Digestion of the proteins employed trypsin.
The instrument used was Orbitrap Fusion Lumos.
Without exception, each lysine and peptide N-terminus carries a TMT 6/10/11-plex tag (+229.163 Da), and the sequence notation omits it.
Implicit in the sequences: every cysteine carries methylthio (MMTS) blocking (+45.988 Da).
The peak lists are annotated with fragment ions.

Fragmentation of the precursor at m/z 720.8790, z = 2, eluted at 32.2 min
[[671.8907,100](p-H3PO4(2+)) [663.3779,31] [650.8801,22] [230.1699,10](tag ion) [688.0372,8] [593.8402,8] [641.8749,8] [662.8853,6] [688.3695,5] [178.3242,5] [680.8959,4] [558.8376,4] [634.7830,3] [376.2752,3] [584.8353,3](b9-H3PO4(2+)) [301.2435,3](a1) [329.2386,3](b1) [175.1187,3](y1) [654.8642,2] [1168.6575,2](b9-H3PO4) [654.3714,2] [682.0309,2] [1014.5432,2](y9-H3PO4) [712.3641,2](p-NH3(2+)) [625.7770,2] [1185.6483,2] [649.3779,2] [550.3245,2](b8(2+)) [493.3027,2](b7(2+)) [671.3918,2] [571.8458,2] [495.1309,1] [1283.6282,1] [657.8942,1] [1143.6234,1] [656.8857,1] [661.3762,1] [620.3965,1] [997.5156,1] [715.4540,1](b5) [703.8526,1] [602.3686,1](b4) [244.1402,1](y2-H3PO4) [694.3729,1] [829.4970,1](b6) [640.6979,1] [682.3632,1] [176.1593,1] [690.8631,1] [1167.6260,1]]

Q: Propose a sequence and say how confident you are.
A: {"VSSVLNRNS[+79.9663]R": 0.99}

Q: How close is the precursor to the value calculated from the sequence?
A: From the calculated m/z, 720.8797, an error of -1.0 ppm follows.